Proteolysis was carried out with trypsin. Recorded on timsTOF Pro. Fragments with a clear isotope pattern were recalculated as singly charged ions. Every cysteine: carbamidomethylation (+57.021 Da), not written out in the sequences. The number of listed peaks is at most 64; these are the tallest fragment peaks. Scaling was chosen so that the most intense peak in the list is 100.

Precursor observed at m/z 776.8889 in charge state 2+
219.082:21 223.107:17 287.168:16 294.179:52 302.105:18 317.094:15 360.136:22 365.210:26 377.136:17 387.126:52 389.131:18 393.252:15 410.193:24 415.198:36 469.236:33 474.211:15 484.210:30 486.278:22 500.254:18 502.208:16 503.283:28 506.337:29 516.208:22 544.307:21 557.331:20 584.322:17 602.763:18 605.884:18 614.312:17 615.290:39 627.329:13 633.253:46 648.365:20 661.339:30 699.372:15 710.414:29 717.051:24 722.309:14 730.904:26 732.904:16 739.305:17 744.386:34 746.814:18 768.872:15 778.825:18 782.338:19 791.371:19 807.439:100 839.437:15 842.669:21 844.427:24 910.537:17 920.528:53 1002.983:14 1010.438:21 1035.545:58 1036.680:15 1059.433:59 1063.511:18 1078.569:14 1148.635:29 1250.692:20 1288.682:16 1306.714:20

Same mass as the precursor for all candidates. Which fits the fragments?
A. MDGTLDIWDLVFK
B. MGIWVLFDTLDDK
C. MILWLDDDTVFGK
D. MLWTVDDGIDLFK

MDGTLDIWDLVFK, candidate A.

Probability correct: 99%
Assigned peaks: 807.439 [y6] | 1035.545 [y8] | 920.528 [y7] | 387.126 [b4-18] | 294.179 [y2] | 633.253 [b6] | 415.198 [internal DIW] | 506.337 [y4] | 1148.635 [y9] | 219.082 [a2] | 1306.714 [y11] | 1288.682 [y11-18] | 393.252 [y3]